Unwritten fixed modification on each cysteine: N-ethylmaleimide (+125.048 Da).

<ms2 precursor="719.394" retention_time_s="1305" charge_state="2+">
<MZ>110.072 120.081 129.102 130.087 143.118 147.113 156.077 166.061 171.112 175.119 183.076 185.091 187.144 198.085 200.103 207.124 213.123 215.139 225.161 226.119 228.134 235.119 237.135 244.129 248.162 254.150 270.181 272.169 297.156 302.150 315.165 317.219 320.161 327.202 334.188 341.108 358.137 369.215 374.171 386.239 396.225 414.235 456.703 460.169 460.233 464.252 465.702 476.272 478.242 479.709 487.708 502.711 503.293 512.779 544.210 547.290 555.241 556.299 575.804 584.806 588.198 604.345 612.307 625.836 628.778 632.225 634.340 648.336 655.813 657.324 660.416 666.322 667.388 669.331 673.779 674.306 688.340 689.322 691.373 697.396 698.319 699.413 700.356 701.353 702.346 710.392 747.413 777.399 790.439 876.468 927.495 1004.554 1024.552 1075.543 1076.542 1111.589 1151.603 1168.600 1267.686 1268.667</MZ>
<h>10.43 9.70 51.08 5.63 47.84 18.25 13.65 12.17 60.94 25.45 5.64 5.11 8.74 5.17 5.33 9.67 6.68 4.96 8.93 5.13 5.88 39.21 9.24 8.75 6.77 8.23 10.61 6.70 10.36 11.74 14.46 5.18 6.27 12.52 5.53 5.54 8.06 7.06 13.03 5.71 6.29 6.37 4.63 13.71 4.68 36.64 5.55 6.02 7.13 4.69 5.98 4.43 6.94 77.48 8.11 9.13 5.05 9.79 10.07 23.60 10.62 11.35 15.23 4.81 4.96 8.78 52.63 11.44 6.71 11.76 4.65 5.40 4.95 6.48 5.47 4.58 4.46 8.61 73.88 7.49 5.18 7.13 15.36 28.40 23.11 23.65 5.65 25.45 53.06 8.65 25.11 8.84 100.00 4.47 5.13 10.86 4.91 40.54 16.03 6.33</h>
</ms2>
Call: AVVGSPHVSTASAVR (0.99)
PTMs: none; Formula: C61H104N20O20; Bonds covered: 11 of 14; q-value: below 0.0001; Order not fixed by the main ion series: A1-V2, A11-S12, A13-V14
Identified fragments: 1024.55 = y10, 512.78 = y10++, 691.37 = y7, 171.11 = b2, 790.44 = y8, 634.34 = y13++, 143.12 = a2, 1168.60 = y12, 235.12 = PH internal, 464.25 = y9++, 175.12 = y1, 927.50 = y9, 710.39 = p-H2O++, 584.81 = y12++, 1267.69 = y13, 327.20 = b4, 604.35 = y6, 1111.59 = y11, 270.18 = b3, 110.07 = imm H, 575.80 = y12-H2O++, 556.30 = y11++, 207.12 = PH-CO internal, 237.14 = HV internal, 547.29 = b12++, 244.13 = VGS internal, 503.29 = y5, 414.24 = b5, 396.23 = b5-H2O, 386.24 = a5, 747.41 = b8, 334.19 = PHV internal, 226.12 = VGS-H2O internal, 1076.54 = b12-H2O isotope, 185.09 = SP internal, 1075.54 = b12-H2O

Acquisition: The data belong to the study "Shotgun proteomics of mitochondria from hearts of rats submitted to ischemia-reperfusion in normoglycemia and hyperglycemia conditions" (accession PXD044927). Organism(s): Rattus norvegicus. Conditions of this sample: material: cardiac mitochondria; treatment: ex vivo ischemia-reperfusion; medium: hyperglycemic Krebs-Henseleit buffer. Digested with trypsin. Data acquired on Q Exactive HF.